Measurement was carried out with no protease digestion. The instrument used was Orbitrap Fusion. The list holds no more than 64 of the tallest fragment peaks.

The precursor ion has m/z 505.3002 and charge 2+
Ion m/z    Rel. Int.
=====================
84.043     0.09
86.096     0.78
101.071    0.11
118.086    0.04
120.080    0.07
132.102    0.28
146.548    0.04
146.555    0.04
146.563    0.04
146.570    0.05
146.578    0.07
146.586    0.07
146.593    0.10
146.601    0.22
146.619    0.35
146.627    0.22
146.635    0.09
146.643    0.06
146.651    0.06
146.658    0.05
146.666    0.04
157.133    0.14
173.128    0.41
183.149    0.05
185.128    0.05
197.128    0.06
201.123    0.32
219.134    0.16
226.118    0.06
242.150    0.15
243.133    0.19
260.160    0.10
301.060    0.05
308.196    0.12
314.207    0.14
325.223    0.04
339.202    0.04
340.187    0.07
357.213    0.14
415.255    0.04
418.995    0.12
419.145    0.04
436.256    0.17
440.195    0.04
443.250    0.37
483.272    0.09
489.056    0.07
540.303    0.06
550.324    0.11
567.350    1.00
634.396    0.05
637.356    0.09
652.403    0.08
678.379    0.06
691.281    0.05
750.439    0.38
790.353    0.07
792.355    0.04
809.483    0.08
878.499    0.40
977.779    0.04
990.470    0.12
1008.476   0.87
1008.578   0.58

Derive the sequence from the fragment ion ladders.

The precursor ion at m/z 505.3002 carries charge 2+, so its neutral mass is 1008.586 Da.

y series, C-terminal end first, starting from the mass of water plus a proton (19.018):
y1 132.102: +113.084 = L/I
y2 260.160: +128.058 = Q
y? 567.350: +307.190 = a gap, left open
y? 809.483: +242.133 = a gap (could be E + L/I, or K + N, in either order)
MH+ - last y ion: 200.11 = a gap (could be L/I + S, or T + V, in either order)

b ladder, starting at 1.007 for a proton, read from the N-terminus:
b2 201.123: +200.116 = a gap (could be L/I + S, or T + V, in either order)
b3 314.207: +113.084 = L/I
b4 443.250: +129.043 = E
b5 540.303: +97.053 = P
b6 637.356: +97.053 = P
b7 750.439: +113.083 = L/I
b8 878.499: +128.060 = Q
From the final b ion to the whole peptide (MH+ minus water): 113.08 = L/I

From these steps alone: (200.116 Da)LEPPLQL. Read L as L or I.

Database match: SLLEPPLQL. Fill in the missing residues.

200.116: SL, 200.116 by calculation
The whole peptide comes to 1008.586 Da, against 1008.586 measured.

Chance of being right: 99%
Interpreted peaks: 84.043 (imm(E-H2O)), 86.096 (imm(L/I)), 101.071 (imm(Q)), 132.102 (y1+), 173.128 (a2+), 201.123 (b2+), 242.150 (y2-H2O+), 243.133 (y2-NH3+), 260.160 (y2+), 308.196 (PPL internal), 314.207 (b3+), 339.202 (PLQ internal), 340.187 (LEP internal), 415.255 (a4+), 436.256 (PPLQ internal), 443.250 (b4+), 540.303 (b5+), 550.324 (y5-NH3+), 567.350 (y5+), 637.356 (b6+), 678.379 (y6-H2O+), 750.439 (b7+), 809.483 (y7+), 878.499 (b8+)